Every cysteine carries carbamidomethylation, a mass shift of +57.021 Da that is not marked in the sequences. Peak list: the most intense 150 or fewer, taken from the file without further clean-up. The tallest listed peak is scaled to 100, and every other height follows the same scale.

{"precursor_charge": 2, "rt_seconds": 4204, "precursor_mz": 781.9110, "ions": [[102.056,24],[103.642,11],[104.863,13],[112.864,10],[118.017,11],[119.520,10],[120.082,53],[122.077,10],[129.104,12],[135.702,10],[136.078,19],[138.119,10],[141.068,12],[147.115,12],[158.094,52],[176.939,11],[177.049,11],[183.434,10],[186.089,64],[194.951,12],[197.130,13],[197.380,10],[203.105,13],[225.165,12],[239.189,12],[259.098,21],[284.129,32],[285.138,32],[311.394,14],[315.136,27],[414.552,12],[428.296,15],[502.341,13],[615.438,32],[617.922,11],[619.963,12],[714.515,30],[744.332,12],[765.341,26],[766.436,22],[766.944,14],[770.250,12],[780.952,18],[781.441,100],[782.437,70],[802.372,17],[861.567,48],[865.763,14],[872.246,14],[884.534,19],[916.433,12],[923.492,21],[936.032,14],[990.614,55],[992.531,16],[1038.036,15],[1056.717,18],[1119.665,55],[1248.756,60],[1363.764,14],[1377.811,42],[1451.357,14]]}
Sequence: NAEEEEFVLLTLR (confidence 90%)
Modified residues: none | Molecular formula: C69H111N17O24 | Precursor mass error: +5.5 ppm | Intensity explained: 28% | Protein match: Interleukin-1 receptor accessory protein (IL1RAP, Q9NPH3) | Stretches of unproven order: N1-A2, F7-L9, L10-R13
Peak assignments: 186.09 is b2, 990.61 is y8, 1119.67 is y9, 120.08 is imm(F), 158.09 is a2, 861.57 is y7, 315.14 is b3, 102.06 is imm(E), 502.34 is y4

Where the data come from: Sample origin: Homo sapiens. Digest: trypsin. Ion dissociation was performed by HCD.